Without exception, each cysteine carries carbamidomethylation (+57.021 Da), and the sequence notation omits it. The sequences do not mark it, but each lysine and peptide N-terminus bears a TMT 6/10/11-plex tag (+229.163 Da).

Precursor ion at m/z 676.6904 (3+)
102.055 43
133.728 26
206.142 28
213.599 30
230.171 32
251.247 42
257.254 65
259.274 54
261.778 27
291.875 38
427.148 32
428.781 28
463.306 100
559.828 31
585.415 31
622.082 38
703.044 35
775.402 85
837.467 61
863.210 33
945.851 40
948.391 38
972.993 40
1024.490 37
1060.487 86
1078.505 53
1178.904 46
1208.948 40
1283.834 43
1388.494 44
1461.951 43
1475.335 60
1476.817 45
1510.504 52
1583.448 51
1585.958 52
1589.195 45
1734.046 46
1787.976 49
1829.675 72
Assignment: ETVSEESSLTCLSK, probability 0.90
Source protein: Elongation factor 2 (MGAL_10B026869, A0A8B6EYD8) | Position in protein: 565-578 | Protein's organism: Mytilus galloprovincialis
Ion assignments:
102.055 43 imm(E)
133.728 26 unknown
206.142 28 unknown
213.599 30 unknown
230.171 32 cleaved tag
251.247 42 unknown
257.254 65 unknown
259.274 54 unknown
261.778 27 unknown
291.875 38 unknown
427.148 32 unknown
428.781 28 unknown
463.306 100 y2
559.828 31 unknown
585.415 31 unknown
622.082 38 unknown
703.044 35 unknown
775.402 85 b5
837.467 61 y5
863.210 33 unknown
945.851 40 unknown
948.391 38 unknown
972.993 40 unknown
1024.490 37 unknown
1060.487 86 b8-H2O
1078.505 53 b8
1178.904 46 unknown
1208.948 40 unknown
1283.834 43 unknown
1388.494 44 unknown
1461.951 43 unknown
1475.335 60 unknown
1476.817 45 unknown
1510.504 52 unknown
1583.448 51 unknown
1585.958 52 unknown
1589.195 45 unknown
1734.046 46 unknown
1787.976 49 unknown
1829.675 72 unknown

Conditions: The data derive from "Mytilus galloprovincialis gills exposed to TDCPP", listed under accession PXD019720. Species sampled: Mytilus galloprovincialis. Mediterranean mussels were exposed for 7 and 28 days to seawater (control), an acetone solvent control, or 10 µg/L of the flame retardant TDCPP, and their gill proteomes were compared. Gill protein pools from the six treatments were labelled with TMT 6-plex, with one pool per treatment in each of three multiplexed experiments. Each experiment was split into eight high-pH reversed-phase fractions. Experimental condition: run type: fraction series; material: gills; mixed conditions: control, solvent control (acetone) and TDCPP 10 µg/L at 7 and 28 days; extract: high pH reversed-phase peptide fraction; fraction: fraction 3. Cleaved with trypsin. Instrument used: LTQ Orbitrap Elite.